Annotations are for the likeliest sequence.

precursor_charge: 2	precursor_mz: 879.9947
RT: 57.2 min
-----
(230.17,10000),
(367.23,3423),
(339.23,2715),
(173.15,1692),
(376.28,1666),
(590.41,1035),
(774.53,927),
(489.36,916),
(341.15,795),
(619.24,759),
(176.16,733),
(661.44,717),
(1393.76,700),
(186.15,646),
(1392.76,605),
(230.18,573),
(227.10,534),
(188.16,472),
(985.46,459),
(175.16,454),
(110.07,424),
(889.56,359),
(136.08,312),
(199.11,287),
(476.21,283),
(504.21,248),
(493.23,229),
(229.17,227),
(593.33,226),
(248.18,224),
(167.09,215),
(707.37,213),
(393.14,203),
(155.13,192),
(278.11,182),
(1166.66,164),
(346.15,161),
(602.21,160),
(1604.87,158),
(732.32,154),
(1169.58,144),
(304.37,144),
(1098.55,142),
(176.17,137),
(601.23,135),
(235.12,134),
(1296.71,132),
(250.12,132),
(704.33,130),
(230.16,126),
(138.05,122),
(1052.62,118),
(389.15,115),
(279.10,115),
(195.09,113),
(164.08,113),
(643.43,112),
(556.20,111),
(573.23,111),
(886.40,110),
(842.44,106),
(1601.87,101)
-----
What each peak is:
immonium H	110.07
immonium Y	136.08
PE-CO internal	199.11
PE internal	227.10
intact tag	230.17
NY-CO internal	250.12
NY internal	278.11
YD internal	279.10
a1	339.23
PEN internal	341.15
b1	367.23
y1	376.28
NYD internal	393.14
y2	489.36
b6++	493.23
PENY internal	504.21
y3	590.41
b3	593.33
PENYD internal	619.24
y4-H2O	643.43
y4	661.44
b4	707.37
PENYDL internal	732.32
y5	774.53
y6	889.56
b6	985.46
y7	1052.62
b7	1098.55
y8	1166.66
b8	1169.58
y10	1392.76
y10 M+1	1393.76
First choice: [+229.1629]-HPENYDLATLK[+229.1629]
Confidence: 99%
Elemental formula: C74[13C]8H129N17[15N]2O23; Mass error: +1.7 ppm; Explained intensity: 78%; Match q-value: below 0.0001; Precursor neutral mass: 1757.975 Da; Stretches of unproven order: P2-E3

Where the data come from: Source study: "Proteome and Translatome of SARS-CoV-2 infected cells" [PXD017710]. organism=Homo sapiens. The proteins were cleaved with trypsin. Measured on Q Exactive HF (HCD).